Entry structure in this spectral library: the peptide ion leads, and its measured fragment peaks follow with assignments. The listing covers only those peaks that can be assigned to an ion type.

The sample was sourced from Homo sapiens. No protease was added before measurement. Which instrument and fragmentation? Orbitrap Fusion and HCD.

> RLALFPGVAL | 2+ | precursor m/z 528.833
86.096 77 Imm-L/I
112.087 2 Imm-R-NH3
120.081 15 Imm-F
127.087 2 internal-PG-CO
132.102 34 y1
143.118 4 internal-VA-CO
155.082 12 internal-PG
171.113 3 internal-VA
185.129 2 y2-H2O
203.139 60 y2
253.166 4 b2-NH3
254.150 9 internal-PGV
324.203 4 b3-NH3
325.187 6 internal-PGVA
341.229 3 b3
349.722 2 b6²⁺
358.214 3 internal-LFP
378.232 6 b7²⁺
426.320 8 a4
427.767 43 b8²⁺
437.287 7 b4-NH3
454.314 16 b4
456.282 28 y5
463.285 54 b9²⁺
519.828 9 parent-H2O²⁺
573.388 26 a5
584.356 4 b5-NH3
601.383 76 b5
698.436 3 b6
727.462 17 a7
738.431 3 b7-NH3
755.456 100 b7
826.530 50 a8
854.525 98 b8
897.567 8 a9
925.562 29 b9
Conf.: 99%

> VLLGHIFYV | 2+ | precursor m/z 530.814
86.097 100 Imm-L/I
110.072 55 Imm-H
118.087 58 y1
120.082 25 Imm-F
136.077 98 Imm-Y
167.094 11 internal-GH-CO
185.167 98 a2
195.090 22 internal-GH
213.162 58 b2
223.158 10 internal-HI-CO
251.153 10 internal-HI
261.163 4 internal-IF
281.153 42 y2
308.175 81 internal-LGH
311.142 4 internal-FY
326.248 4 b3
421.261 36 internal-LLGH
424.742 3 y7²⁺
428.223 4 y3
455.245 11 internal-GHIF
472.279 27 b8²⁺
492.335 13 a5
520.331 25 b5
521.815 7 parent-H2O²⁺
605.421 8 a6
633.415 20 b6
735.391 12 y6
752.489 9 a7
780.485 71 b7
848.476 80 y7
915.561 4 a8
943.551 78 b8
961.562 15 y8
Conf.: 99%

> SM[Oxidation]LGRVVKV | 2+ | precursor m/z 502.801
84.081 85 Imm-K-NH3
86.096 33 Imm-L/I
101.107 4 Imm-K
112.087 6 Imm-R-NH3
118.086 12 y1
171.076 26 b2-CH4SO
228.171 9 y2-H2O
229.155 16 y2-NH3
235.075 52 b2
246.181 55 y2
281.144 5 b5²⁺
284.160 5 b3-CH4SO
327.215 11 internal-LGR
330.679 6 b6²⁺
385.766 4 y7²⁺
426.282 7 internal-LGRV
444.261 19 b8²⁺
470.801 64 parent-CH4SO²⁺
493.795 10 parent-H2O²⁺
494.290 8 parent-NH3²⁺
497.283 27 b5-CH4SO
561.281 18 b5
596.352 16 b6-CH4SO
632.356 15 a6
640.409 4 y6-NH3
657.440 53 y6
660.349 26 b6
695.420 42 b7-CH4SO
731.422 32 a7
753.497 9 y7-NH3
759.417 100 b7
770.524 93 y7
823.514 16 b8-CH4SO
887.511 12 b8
Conf.: 99%